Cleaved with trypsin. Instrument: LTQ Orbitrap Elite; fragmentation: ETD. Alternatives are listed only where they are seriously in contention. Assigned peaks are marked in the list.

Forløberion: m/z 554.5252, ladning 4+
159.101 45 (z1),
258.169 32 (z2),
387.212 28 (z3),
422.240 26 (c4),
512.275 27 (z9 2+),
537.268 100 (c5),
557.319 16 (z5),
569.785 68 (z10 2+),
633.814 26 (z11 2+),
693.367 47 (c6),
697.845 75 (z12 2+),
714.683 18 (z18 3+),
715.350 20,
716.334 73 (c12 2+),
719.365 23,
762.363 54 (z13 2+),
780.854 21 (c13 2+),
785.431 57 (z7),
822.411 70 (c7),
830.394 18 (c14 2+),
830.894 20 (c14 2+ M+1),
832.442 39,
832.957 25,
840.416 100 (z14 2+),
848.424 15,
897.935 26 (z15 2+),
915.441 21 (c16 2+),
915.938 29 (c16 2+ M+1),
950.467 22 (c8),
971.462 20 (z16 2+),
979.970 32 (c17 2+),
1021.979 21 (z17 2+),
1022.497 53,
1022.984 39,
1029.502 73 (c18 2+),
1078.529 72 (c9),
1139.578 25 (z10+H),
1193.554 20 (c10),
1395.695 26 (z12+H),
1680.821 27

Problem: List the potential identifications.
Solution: GVTFDREQQDTHEVAVEVR
How sure: 99%
Not ruled out: -

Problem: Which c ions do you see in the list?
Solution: c4, c5, c6, c7, c8, c9, c10, c12, c13, c14, c16, c17 and c18.

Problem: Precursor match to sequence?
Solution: m/z calculated: 554.5239. Resulting error: +2.3 ppm.